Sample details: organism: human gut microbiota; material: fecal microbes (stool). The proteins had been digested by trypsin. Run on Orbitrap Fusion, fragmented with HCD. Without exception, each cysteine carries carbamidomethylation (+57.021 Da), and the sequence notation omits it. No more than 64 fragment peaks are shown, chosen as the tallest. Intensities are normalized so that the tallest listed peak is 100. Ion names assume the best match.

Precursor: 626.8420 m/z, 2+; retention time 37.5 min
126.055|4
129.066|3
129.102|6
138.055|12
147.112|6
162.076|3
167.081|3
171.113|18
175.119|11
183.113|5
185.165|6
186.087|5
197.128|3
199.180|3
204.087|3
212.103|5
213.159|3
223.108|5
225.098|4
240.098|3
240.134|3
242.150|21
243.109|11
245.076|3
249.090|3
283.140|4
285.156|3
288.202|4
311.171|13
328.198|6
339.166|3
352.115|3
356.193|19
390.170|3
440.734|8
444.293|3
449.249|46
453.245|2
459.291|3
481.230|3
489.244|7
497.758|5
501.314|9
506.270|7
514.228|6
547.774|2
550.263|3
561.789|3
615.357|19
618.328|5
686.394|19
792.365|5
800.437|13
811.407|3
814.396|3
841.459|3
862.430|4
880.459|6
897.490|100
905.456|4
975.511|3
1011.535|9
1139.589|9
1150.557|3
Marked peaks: 129.066 is internal GA | 171.113 is b2 | 175.119 is y1 | 185.165 is internal VI-CO | 186.087 is internal AN | 212.103 is internal NP | 213.159 is internal VI | 242.150 is b3 | 243.109 is internal GAN | 283.140 is internal ANP | 288.202 is y2 | 328.198 is a4 | 339.166 is b4-NH3 | 356.193 is b4 | 440.734 is y9-NH3++ | 444.293 is y4 | 449.249 is y9++ | 453.245 is b5 | 497.758 is y10-NH3++ | 501.314 is y5 | 506.270 is y10++ | 550.263 is b6-NH3 | 561.789 is y12-NH3++ | 615.357 is y6 | 618.328 is precursor-NH3++ | 686.394 is y7 | 792.365 is b9-NH3 | 800.437 is y8 | 880.459 is y9-NH3 | 897.490 is y9 | 1011.535 is y10 | 1139.589 is y12
Candidates, best first:
1. IGANPNANGGVIR: 99%
Precursor error: +0.8 ppm | Intensity explained: 75% | Backbone bonds with an ion: 11 of 12 | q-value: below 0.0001 | Observed mass: 1251.669 Da